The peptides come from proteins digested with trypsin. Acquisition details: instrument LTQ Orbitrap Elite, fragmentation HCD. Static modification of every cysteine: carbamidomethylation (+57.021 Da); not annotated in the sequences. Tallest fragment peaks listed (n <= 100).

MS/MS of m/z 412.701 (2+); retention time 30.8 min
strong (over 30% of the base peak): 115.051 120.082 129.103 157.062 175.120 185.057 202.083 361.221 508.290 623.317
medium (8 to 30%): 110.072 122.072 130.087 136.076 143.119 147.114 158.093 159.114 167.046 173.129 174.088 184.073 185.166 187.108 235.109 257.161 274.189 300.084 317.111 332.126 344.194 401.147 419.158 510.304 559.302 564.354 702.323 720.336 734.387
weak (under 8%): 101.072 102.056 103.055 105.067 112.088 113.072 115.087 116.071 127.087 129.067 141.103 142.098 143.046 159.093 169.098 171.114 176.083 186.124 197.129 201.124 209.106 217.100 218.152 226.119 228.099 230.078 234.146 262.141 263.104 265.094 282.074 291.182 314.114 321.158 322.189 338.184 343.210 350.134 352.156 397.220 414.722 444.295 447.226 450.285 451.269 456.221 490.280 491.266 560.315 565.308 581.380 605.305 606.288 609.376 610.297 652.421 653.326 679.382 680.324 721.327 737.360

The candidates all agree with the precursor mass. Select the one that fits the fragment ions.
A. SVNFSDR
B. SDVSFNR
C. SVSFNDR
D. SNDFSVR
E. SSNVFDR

Answer D: SNDFSVR.

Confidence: very high
Interpreted peaks:
361.221,y3
120.082,immonium F
175.120,y1
623.317,y5
508.290,y4
202.083,b2
185.057,b2-NH3
274.189,y2
300.084,b3-NH3
158.093,y1-NH3
187.108,internal-SV
720.336,y6-NH3
159.114,internal-SV-CO
235.109,internal-FS
257.161,y2-NH3
317.111,b3
332.126,internal-DFS-H2O
174.088,a2
184.073,b2-H2O
344.194,y3-NH3
169.098,internal-SV-H2O
737.360,y6
230.078,internal-ND
112.088,immonium R-NH3
263.104,internal-DF
491.266,y4-NH3
350.134,internal-DFS
490.280,y4-H2O
605.305,y5-H2O
217.100,internal-FS-H2O
606.288,y5-NH3
343.210,y3-H2O